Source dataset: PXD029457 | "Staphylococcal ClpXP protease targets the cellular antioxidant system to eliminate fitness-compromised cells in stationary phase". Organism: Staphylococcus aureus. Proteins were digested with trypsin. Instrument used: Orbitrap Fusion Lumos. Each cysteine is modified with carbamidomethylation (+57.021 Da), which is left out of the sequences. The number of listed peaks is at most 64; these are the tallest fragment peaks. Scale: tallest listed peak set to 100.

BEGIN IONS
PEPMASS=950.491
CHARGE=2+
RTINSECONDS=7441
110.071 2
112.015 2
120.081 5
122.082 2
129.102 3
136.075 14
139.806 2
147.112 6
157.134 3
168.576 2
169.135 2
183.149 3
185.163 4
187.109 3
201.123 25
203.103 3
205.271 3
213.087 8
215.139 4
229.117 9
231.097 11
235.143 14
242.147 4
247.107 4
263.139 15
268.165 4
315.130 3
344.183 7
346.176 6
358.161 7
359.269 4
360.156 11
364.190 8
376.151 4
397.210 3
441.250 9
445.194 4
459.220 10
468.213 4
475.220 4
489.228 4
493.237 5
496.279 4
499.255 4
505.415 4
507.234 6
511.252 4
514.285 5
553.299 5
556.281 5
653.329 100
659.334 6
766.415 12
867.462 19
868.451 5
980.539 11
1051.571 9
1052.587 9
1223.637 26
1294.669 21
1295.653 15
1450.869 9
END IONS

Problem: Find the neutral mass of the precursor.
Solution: 1898.967 Da, from (m/z − 1.00728) × 2.

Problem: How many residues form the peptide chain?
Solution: Number of residues: 17.

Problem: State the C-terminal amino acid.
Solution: The residue is lysine (K).

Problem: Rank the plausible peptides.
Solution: VYTELAGDAITLPDFFK [confident]

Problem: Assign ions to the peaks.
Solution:
120.081  imm F
129.102  y1-H2O
136.075  imm Y
147.112  y1
203.103  int TE-CO
213.087  int PD
215.139  int IT
231.097  int TE
235.143  a2
263.139  b2
315.130  int AGDA
344.183  int TEL
346.176  b3-H2O
360.156  int PDF
364.190  b3
441.250  y3
475.220  b4-H2O
493.237  b4
556.281  y4
653.329  y5
659.334  b6-H2O
766.415  y6
867.462  y7
980.539  y8
1051.571  y9
1223.637  y11
1294.669  y12

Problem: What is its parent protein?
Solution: Sodium/proline symporter (putP, Q53584), residues 110 to 126; the same sequence is also encoded elsewhere (other genes: 4).